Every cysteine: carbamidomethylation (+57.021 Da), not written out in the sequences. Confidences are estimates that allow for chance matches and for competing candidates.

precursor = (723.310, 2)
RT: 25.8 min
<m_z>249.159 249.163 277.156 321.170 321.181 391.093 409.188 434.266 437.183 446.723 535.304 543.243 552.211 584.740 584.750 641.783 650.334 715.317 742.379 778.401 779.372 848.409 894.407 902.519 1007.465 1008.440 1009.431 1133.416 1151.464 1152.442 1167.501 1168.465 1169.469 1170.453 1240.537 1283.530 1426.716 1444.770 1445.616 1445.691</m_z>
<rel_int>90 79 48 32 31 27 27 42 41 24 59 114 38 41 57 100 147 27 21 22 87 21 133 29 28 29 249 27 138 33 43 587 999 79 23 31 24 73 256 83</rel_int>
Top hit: YICDN(deam)Q(deam)DTISSK [99%]
Modifications: deamidation on N5 and deamidation on Q6; Calculated monoisotopic mass: 1444.6028 Da; Explained intensity: 63%; Bonds covered: 9 of 11; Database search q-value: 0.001; Protein match: Albumin (ALB, P02769); Position in protein: 286-297; Precursor neutral mass: 1444.605 Da; Order taken from the database: S10-K12
Fragment ions: 249.159 = a2 | 277.156 = b2 | 321.181 = y3 | 391.093 = int. CDN(deam) | 409.188 = a3 | 434.266 = y4 | 437.183 = b3 | 535.304 = y5 | 552.211 = b4 | 641.783 = y11(2+) | 650.334 = y6 | 779.372 = y7 | 894.407 = y8 | 1009.431 = y9 | 1151.464 = y10-H2O | 1152.442 = y10-NH3 | 1169.469 = y10 | 1445.616 = parent

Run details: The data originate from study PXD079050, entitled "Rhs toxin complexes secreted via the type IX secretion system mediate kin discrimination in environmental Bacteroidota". Species of origin: Chryseobacterium nematophagum. Sample conditions: material: culture supernatant (secreted proteins); genotype: wild type; time: overnight culture; extract: TCA precipitation. The digest was prepared with trypsin. Tandem mass spectra were obtained on timsTOF HT.